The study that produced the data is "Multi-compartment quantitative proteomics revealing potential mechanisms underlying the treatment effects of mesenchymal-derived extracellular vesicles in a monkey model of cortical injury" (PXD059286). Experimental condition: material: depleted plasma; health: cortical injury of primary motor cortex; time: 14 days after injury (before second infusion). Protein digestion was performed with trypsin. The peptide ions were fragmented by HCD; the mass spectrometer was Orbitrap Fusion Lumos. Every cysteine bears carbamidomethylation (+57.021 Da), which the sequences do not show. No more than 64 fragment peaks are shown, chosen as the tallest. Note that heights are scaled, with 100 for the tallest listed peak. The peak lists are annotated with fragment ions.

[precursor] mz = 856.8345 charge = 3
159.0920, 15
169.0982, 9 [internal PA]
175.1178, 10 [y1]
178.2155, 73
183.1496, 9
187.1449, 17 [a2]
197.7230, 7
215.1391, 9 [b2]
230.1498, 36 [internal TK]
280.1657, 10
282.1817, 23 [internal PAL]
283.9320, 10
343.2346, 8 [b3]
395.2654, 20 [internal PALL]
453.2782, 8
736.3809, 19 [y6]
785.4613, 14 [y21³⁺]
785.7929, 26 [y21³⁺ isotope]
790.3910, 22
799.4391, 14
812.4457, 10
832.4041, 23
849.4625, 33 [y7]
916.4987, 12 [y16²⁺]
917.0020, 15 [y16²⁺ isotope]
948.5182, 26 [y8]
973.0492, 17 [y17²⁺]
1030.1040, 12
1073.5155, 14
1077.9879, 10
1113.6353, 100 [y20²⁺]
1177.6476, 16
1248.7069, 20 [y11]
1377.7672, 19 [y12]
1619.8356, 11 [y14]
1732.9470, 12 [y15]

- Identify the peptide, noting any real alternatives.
  ITKPALLVLNQETAKVIQSAFQR
Confidence: 99%